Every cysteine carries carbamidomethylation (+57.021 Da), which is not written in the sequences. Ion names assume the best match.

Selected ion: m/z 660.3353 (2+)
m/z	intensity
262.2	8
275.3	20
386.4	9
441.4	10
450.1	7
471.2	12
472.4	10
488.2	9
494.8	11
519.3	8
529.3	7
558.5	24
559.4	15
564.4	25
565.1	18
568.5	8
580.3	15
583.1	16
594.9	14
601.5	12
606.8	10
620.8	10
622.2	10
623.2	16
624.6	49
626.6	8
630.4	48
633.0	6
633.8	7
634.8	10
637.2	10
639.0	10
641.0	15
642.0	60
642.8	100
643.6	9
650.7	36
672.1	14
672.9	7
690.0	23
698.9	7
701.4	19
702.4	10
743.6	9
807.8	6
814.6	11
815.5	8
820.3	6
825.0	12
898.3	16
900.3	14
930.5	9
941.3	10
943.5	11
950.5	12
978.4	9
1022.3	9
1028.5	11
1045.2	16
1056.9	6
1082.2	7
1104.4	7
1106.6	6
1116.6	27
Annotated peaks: 275.3 is y3 | 630.4 is y7 | 701.4 is y8 | 814.6 is y9 | 1116.6 is b12 | 1028.5 is b11-17 | 488.2 is y5 or b5-18 | 702.4 is y8+i
Candidate: EGM(+15.99)ATLAAANVAGK, probability 99%
Mods: oxidation on M3; Elemental formula: C54H94N16O20S; Monoisotopic mass: 1318.6551 Da; Mass error: +0.7 ppm; Matched intensity: 16%; Observed mass: 1318.656 Da

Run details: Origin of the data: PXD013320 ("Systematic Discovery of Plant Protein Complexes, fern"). The specimen is from Ceratopteris richardii. Sample details: run type: fraction series; material: frond extract; extract: native extract, size exclusion chromatography. Enzyme used for proteolysis: trypsin. Analysis was carried out on Orbitrap Fusion. Fragments were measured at unit resolution, so match them within 0.5 m/z.